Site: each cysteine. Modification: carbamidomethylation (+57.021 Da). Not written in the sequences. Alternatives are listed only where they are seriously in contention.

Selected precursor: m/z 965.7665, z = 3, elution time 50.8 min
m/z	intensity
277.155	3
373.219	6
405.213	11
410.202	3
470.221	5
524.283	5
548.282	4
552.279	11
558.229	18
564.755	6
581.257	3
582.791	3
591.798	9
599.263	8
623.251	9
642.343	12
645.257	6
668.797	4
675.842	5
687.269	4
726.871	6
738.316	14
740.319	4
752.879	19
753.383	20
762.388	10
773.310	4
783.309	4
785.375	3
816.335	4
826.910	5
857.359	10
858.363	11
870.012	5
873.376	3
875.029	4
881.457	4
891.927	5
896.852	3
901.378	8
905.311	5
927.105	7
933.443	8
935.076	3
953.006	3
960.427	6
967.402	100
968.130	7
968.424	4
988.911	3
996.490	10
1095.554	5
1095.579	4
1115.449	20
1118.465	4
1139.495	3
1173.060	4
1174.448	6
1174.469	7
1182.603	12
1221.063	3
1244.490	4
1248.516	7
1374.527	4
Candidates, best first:
1) LPSSSGLPAADVSPATAEEPLS[Phospho]PST[Phospho]PTR	55%
2) LPSSSGLPAADVSPATAEEPLS[Phospho]PS[Phospho]TPTR	30%
These differ only in where the modification sits.
Protein match: Zinc finger ZZ-type and EF-hand domain-containing protein 1 (ZZEF1, O43149)
Location: 1497-1524
Observed mass: 2894.278 Da
Ion assignments (best match): y3 at 373.219, internal PATAE at 470.221, y9++ at 558.229, internal PATAEE at 599.263, y5-H2O at 623.251, b7 at 642.343, y11++ at 687.269, y6 at 738.316, y13++ at 773.310, y15++ at 857.359, b10 at 881.457, y7 at 905.311, b11 at 996.490, b12 at 1095.579, y9 at 1115.449, y21-H2O++ at 1118.465, b13 at 1182.603, y10 at 1244.490

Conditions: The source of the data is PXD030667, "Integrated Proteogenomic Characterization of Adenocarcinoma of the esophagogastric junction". Species of origin: Homo sapiens. Proteogenomic study of adenocarcinoma of the esophagogastric junction (AEG), profiling the proteome and phosphoproteome of tumor tissues and paired normal adjacent tissues from 103 untreated patients. Tumor versus normal differences and proteomic subtypes of tumors were examined. Digestion: trypsin. Instrument: autoflex.